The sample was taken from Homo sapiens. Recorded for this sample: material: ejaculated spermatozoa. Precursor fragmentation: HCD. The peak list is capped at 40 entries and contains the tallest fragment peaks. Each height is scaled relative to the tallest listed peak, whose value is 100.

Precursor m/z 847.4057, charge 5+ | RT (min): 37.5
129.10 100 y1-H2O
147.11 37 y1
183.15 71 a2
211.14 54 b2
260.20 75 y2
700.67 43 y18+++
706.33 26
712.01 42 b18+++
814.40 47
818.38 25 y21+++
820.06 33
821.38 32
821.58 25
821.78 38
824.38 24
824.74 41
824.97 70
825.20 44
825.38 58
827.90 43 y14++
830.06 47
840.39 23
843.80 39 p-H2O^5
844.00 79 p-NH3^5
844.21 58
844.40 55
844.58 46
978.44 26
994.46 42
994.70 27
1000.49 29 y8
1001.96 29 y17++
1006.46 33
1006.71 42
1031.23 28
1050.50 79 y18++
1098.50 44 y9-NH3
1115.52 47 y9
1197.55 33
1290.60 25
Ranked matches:
- LPLNEDVNKQEEKNEDHTPNYAPANEKN(+0.98)GNYYKDIK: probable, 85%
Modifications: deamidation on N28
Chemical formula: C183H278N50O66
Calculated monoisotopic mass: 4231.9934 Da
Precursor error: -0.3 ppm
Source protein: Equatorin (EQTN, Q9NQ60)
Species: Homo sapiens
Observed mass: 4231.992 Da
Residues whose order the peaks leave open: L1-P2, L3-E15, D16-T18, N20-A22, P23-K27, G29-D34